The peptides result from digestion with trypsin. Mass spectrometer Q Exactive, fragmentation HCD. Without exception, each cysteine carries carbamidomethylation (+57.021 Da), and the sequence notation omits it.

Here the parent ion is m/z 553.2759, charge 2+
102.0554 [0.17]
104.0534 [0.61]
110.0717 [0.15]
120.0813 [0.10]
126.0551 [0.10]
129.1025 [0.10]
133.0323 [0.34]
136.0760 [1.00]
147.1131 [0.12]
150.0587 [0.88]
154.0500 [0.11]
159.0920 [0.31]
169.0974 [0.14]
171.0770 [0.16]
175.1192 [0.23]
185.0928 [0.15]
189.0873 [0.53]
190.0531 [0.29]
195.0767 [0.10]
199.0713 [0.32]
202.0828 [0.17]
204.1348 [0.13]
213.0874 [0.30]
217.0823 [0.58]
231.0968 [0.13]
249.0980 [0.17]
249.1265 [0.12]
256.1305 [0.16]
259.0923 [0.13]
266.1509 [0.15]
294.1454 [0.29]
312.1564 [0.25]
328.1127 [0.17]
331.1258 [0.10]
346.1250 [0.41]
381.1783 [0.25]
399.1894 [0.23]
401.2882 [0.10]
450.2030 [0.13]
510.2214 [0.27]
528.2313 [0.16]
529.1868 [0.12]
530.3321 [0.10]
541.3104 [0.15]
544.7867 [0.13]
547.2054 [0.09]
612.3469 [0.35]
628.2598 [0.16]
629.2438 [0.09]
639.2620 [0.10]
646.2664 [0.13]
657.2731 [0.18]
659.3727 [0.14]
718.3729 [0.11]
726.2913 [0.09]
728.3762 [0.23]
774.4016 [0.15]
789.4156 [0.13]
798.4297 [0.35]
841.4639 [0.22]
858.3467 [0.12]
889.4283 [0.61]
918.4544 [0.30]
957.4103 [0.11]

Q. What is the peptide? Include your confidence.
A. SGYWASHLGK - 0.98

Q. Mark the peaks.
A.
| m/z | ion |
|---|---|
| 110.0717 | imm. H |
| 129.1025 | y1-18 |
| 136.0760 | imm. Y |
| 147.1131 | y1 |
| 159.0920 | imm. W |
| 204.1348 | y2 |
| 541.3104 | y5 |
| 612.3469 | y6 |
| 798.4297 | y7 |

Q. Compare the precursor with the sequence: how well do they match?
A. The computed m/z is 553.2749; the error is therefore +1.8 ppm.

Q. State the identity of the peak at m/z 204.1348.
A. m/z 204.1348 is due to y2, that is, the last 2 residues (GK), charge 1+.

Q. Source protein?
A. UDP-glucose ceramide glucosyltransferase-like 1 (UGGT2, A0A8V0XQS7, Gallus gallus), residues 1417 to 1426.

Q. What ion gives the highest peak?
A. The m/z 136.0760 peak is imm. Y, meaning the immonium ion of tyrosine.